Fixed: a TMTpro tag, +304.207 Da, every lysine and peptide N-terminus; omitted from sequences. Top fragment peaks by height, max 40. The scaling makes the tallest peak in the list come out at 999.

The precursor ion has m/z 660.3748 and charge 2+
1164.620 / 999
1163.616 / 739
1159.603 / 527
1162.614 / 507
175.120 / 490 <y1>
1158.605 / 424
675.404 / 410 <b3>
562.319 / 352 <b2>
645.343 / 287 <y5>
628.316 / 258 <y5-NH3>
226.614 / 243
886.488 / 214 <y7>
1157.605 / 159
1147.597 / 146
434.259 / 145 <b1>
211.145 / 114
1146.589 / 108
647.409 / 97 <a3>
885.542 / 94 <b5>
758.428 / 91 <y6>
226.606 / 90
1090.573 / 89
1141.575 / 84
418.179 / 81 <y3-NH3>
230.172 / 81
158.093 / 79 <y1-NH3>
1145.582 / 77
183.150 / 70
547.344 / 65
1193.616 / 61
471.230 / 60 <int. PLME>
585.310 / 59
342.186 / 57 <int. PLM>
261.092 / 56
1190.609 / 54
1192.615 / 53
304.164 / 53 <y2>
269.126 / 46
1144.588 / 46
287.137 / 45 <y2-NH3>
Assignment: EQIPLMER, 0.99
PTMs: only the fixed ones | Chemical formula: C51[13C]7H99N13[15N]2O17S | Source protein: Methylmalonic aciduria type A homolog, mitochondrial (Mmaa, Q8C7H1) | Species: Mus musculus | Neutral mass: 1318.735 Da | Residues whose order the peaks leave open: P4-L5

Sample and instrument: Source organism: Mus musculus. Digestion of the proteins employed trypsin. Spectra were acquired by HCD fragmentation; the instrument was Orbitrap Exploris 480.